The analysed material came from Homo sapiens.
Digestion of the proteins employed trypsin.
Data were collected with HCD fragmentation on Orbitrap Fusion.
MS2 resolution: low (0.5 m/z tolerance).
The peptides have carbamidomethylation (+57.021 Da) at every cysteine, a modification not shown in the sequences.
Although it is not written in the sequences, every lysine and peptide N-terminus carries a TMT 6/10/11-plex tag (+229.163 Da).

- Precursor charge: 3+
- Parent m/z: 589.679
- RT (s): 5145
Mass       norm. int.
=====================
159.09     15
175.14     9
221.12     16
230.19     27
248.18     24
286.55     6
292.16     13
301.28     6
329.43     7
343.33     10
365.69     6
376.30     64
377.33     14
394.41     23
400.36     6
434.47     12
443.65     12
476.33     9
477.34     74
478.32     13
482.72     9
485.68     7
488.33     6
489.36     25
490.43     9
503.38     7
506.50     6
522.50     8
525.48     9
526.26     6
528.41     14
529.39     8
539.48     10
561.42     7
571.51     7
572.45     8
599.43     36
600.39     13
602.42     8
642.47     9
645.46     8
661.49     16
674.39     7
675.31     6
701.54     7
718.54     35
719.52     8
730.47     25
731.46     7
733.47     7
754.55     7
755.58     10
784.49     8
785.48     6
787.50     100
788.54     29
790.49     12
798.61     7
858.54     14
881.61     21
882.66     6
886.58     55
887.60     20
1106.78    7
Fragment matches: 787.50: b6; 477.34: y2; 376.30: y1; 886.58: b7; 599.43: b4; 718.54: y5; 788.54: b6 isotope; 730.47: b5; 394.41: b6^2; 881.61: y6; 887.60: b7 isotope; 661.49: y4; 377.33: y1 isotope; 528.41: b3; 478.32: y2 isotope; 600.39: b4 isotope; 525.48: b8^2; 719.52: y5 isotope; 572.45: y3-H2O; 731.46: b5 isotope; 571.51: a4; 329.43: b1; 1106.78: b9; 701.54: y5-NH3; 882.66: y6 isotope; 400.36: b2; 301.28: a1
Sequences that fit:
#1 VAQAMGVYGALTK (confidence 99%)
Modified residues: only the fixed ones; Molecular formula: C74[13C]8H137N17[15N]2O21S; Share of listed intensity explained: 63%; Bonds covered: 11 of 12; Protein: Stomatin-like protein 2, mitochondrial (STOML2, Q9UJZ1); Position in protein: 309-321; Measured neutral mass: 1766.015 Da; Cleavage: one end was not made by the enzyme